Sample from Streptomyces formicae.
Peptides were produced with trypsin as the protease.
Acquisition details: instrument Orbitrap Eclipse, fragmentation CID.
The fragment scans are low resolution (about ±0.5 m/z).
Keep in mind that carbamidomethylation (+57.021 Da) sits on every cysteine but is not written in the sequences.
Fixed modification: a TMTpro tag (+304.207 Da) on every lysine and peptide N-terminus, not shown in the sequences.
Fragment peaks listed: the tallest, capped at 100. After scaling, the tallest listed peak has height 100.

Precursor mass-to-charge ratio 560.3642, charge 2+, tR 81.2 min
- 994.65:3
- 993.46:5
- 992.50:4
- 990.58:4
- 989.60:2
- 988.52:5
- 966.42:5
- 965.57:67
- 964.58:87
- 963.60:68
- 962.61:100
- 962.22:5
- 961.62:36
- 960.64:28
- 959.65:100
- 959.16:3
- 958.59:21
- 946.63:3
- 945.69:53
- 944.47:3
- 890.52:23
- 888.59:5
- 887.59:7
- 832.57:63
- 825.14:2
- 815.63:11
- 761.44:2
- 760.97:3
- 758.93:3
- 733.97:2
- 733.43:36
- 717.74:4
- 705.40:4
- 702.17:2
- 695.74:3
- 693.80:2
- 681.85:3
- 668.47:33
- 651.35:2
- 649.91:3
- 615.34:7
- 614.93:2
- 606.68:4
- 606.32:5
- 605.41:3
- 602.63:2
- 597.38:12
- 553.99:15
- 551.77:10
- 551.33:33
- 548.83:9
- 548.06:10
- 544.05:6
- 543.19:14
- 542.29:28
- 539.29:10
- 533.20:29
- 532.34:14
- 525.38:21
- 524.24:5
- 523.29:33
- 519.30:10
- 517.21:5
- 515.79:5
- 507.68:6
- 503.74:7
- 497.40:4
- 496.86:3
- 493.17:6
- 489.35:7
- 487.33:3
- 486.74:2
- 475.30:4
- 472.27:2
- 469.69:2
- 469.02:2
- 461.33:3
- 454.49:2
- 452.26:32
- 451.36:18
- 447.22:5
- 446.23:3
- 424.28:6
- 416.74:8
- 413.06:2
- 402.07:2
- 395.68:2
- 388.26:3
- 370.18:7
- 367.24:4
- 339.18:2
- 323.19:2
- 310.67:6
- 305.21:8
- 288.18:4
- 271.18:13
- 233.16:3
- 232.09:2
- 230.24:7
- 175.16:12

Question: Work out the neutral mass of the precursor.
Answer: Applying (m/z − 1.00728) × 2 yields 1118.714 Da.

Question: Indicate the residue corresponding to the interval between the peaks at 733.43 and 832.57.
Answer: The gap amounts to 99.14; the matching residue is valine (V) at residue mass 99.07.

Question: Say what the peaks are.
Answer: y(1)+ +R at 175.16, y(2)+ +L at 288.18, y(5)+ +PLV at 597.38, y(6)+ +A at 668.47, b(1)+ +F at 452.26, b(2)+ +A at 523.29, b(4)+ +PL at 733.43, b(5)+ +V at 832.57, b(6)+ +L at 945.69, y(2)-NH3+ at 271.18, y(6)-NH3+ at 651.35, a(1)+ at 424.28, p-H2O++ at 551.33, b(2)+ M+1 at 524.24, b(6)+ M+1 at 946.63

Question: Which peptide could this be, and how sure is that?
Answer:
1. FAPLVLR, 95%

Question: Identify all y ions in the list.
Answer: y1, y2, y5 and y6.

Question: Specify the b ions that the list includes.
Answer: b1, b2, b4, b5 and b6.